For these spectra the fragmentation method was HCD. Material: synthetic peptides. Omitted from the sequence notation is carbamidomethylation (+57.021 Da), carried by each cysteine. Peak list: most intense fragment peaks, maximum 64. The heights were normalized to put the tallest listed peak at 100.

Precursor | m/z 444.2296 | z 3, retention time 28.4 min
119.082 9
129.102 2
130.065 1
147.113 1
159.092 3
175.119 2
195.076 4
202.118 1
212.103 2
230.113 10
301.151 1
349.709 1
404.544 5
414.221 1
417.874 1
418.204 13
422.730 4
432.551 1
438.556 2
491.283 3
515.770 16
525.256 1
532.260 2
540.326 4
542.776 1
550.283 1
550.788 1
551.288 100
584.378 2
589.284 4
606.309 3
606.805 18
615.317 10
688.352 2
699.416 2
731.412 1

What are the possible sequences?
TQAWRVGGGGWR, probability 0.99

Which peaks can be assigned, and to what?
175.119 (y_1), 532.260 (y_5), 589.284 (y_6), 688.352 (y_7), 422.730 (y_8^2), 515.770 (y_9^2), 551.288 (y_10^2), 615.317 (y_11^2), 230.113 (b_2), 301.151 (b_3), 414.221 (y_8-NH3^2), 542.776 (y_10-NH3^2), 606.805 (y_11-NH3^2), 212.103 (b_2-H2O), 202.118 (a_2), 438.556 (precursor-NH3^3), 159.092 (immonium W)

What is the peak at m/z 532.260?
Peak m/z 532.260 -> y_5: the last 5 residues (GGGWR), charge 1+.

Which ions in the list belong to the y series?
y1, y5, y6, y7, y8, y9, y10 and y11.

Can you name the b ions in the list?
b2 and b3.